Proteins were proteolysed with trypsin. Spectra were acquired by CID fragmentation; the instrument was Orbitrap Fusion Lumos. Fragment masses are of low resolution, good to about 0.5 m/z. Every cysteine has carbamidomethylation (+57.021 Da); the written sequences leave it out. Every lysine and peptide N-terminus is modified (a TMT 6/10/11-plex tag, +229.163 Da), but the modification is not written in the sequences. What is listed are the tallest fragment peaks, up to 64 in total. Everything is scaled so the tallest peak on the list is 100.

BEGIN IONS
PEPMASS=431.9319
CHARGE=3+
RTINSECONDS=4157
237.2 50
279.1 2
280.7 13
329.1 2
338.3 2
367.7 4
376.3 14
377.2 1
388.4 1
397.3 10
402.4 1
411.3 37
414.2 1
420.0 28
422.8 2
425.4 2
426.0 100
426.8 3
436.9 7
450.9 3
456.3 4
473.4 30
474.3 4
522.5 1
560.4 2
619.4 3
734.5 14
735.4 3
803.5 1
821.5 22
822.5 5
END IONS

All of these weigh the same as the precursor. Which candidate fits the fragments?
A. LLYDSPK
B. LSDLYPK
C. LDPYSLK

A, i.e. LLYDSPK. The b and y ions that match come to 11 for A, 4 for B and 1 for C.

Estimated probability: 99%
Assignments: 376.3 [y1+], 473.4 [y2+], 237.2 [y2++], 560.4 [y3+], 280.7 [y3++], 420.0 [y5++], 619.4 [b3+], 734.5 [b4+], 367.7 [b4++], 821.5 [b5+], 411.3 [b5++], 450.9 [b6-H2O++], 426.0 [parent-H2O+++], 377.2 [y1+ isotope], 474.3 [y2+ isotope], 735.4 [b4+ isotope], 822.5 [b5+ isotope]